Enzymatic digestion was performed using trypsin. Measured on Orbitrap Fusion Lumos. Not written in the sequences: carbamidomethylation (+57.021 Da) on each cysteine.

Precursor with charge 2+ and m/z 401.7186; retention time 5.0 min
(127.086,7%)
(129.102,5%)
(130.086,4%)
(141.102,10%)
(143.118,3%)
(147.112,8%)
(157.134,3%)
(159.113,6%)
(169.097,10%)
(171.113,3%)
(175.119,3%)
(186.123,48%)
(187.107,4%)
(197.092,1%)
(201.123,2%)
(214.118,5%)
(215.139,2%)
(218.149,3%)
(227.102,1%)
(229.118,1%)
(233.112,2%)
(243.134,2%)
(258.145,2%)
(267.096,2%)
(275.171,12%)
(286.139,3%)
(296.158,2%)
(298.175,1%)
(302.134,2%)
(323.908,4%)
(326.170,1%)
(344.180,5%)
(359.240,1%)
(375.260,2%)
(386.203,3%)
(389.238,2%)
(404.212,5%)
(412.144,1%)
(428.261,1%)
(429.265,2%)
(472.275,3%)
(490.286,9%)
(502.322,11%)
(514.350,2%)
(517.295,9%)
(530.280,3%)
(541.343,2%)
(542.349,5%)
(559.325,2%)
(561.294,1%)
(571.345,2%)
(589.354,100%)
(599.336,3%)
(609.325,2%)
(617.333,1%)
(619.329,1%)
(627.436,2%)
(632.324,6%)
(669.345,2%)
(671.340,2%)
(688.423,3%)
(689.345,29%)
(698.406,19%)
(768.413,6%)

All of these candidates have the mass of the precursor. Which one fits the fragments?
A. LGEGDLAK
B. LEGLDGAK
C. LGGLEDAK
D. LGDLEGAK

D, LGDLEGAK. Looking at matched b and y ions, we get 5 for A, 5 for B, 5 for C and 9 for D.

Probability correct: 99%
Explained peaks: 689.35 = y7 | 275.17 = y3 | 517.30 = y5 | 147.11 = y1 | 632.32 = y6 | 129.10 = y1-H2O | 404.21 = y4 | 130.09 = y1-NH3 | 286.14 = b3 | 386.20 = y4-H2O | 218.15 = y2 | 171.11 = b2 | 143.12 = a2 | 671.34 = y7-H2O | 201.12 = y2-NH3 | 258.15 = a3